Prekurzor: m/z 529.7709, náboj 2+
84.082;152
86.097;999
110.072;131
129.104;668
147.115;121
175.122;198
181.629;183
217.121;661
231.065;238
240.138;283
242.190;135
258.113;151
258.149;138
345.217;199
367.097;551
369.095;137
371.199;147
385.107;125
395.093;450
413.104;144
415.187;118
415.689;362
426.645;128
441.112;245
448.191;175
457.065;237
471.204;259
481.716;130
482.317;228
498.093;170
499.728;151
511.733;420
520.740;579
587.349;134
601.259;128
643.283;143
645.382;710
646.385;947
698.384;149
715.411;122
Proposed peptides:
- DDIQELKPT | 0.99
Formula: C45H75N11O18
Theoretical neutral mass: 1057.5292 Da
Precursor error: -1.8 ppm
Bonds covered: 6 of 8
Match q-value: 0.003
Measured neutral mass: 1057.527 Da
Stretches of unproven order: P8-T9
Ions assigned: 86.097 [imm. L/I] | 217.121 [y(2)] | 231.065 [b(2)] | 345.217 [y(3)] | 84.082 [imm. K-NH3] | 698.384 [y(6)-NH3] | 371.199 [int IQE] | 587.349 [y(5)] | 601.259 [b(5)] | 715.411 [y(6)]

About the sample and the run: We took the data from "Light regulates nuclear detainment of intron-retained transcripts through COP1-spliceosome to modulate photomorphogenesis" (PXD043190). Organism of origin: Arabidopsis thaliana. Conditions of this sample: genotype: DCS2 overexpression (YFP tag); treatment: immunoprecipitation bait DCS2 (YFP tag). Enzymatic digestion was performed using trypsin. Data were collected with HCD fragmentation on Orbitrap Fusion.